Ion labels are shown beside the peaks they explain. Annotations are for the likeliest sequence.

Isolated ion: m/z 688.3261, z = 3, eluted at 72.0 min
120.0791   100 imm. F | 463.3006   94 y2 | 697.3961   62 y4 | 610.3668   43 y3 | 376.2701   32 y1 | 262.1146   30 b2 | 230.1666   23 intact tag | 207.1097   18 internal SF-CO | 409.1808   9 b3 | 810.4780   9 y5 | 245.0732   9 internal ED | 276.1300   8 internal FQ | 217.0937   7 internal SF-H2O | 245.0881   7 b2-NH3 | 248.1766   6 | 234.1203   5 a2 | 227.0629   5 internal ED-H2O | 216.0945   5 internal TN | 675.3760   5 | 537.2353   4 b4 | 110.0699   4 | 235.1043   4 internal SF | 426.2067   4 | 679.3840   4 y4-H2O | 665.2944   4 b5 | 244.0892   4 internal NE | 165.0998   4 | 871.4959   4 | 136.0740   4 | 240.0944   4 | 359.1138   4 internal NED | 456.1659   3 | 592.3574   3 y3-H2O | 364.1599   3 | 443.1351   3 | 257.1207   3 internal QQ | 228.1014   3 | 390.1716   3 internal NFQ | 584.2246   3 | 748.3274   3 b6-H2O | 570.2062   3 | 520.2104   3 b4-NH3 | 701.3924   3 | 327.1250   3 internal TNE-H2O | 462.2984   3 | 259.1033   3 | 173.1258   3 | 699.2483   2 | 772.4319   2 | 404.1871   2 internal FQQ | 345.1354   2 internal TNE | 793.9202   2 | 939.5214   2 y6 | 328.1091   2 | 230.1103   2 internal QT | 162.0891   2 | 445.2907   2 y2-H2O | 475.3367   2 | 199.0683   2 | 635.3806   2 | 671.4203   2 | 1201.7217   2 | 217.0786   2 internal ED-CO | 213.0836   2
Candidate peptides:
* FNFQQTNEDELSFSK[TMT6plex] (high, 99%)
Modifications: a TMT 6/10/11-plex tag on K15
Elemental formula: C89[13C]4H136N21[15N]O31
Share of listed intensity explained: 85%
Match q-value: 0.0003
Protein match: Rho guanine nucleotide exchange factor 7 (Arhgef7, Q9ES28)
Order taken from the database: F1-N2, T6-D9

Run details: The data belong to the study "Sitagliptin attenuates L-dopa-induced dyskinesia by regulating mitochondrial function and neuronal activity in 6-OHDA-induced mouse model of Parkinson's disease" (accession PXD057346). This one is from Mus musculus. Sample details: run type: fraction series; material: striatum; mixed conditions: vehicle + L-dopa and sitagliptin + L-dopa; fraction: fraction 09. Enzymatic digestion was performed using trypsin. Peptides were fragmented with HCD and the spectra were recorded on Orbitrap Exploris 240.